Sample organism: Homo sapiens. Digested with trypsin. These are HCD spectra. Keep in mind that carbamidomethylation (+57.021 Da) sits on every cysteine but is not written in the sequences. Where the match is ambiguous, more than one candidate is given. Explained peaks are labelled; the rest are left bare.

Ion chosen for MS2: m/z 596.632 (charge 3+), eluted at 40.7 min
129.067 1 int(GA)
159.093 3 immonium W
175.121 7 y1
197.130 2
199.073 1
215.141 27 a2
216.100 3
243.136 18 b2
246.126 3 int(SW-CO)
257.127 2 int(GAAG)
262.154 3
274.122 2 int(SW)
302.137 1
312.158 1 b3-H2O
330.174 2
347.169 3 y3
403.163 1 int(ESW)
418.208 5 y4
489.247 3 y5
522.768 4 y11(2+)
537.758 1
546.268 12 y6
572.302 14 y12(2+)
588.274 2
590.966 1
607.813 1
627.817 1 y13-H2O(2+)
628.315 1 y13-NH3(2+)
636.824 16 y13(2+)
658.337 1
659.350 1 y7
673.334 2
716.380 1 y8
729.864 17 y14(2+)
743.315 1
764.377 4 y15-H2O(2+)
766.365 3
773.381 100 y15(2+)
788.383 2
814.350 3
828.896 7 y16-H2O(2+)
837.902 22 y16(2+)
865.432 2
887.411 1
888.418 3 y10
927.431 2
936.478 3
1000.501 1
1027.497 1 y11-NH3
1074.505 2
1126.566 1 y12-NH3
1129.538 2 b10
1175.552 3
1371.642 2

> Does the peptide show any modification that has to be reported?
Negative.

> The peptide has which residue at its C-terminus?
R, that is, arginine.

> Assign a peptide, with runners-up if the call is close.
{"LESWEVRDGGLGAAGDR": "99%"}

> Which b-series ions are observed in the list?
b2 and b10.

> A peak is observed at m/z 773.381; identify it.
The peak at m/z 773.381 is assigned to y15(2+), which represents the last 15 residues (SWEVRDGGLGAAGDR), charge 2+.